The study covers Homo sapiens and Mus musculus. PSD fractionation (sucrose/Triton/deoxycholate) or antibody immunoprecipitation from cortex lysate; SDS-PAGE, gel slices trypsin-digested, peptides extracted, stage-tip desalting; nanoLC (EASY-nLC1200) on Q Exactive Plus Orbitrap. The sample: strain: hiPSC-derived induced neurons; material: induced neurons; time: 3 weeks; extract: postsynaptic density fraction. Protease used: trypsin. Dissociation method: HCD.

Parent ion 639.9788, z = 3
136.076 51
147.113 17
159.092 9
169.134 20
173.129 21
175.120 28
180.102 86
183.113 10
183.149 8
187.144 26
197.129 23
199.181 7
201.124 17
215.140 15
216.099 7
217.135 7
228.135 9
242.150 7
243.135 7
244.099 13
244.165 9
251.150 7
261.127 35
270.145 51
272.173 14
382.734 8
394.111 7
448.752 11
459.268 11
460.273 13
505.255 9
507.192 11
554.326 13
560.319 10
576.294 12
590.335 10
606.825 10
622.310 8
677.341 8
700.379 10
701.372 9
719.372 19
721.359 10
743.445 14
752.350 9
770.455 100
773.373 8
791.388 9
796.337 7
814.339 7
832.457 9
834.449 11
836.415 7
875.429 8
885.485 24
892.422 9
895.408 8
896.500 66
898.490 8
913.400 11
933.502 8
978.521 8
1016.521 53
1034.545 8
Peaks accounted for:
mz,ion
175.120,y1 +R
505.255,y4 +GC(cam)L
576.294,y5 +A
677.341,y6 +T
791.388,y7 +N
251.150,b2 +HI
814.339,b6
913.400,b7 +V
773.373,y7-H2O
159.092,immonium W
Rank 1: HIEW(diox)ESVLTNTAGC(cam)LR
How sure: 35%
Observed mass: 1916.915 Da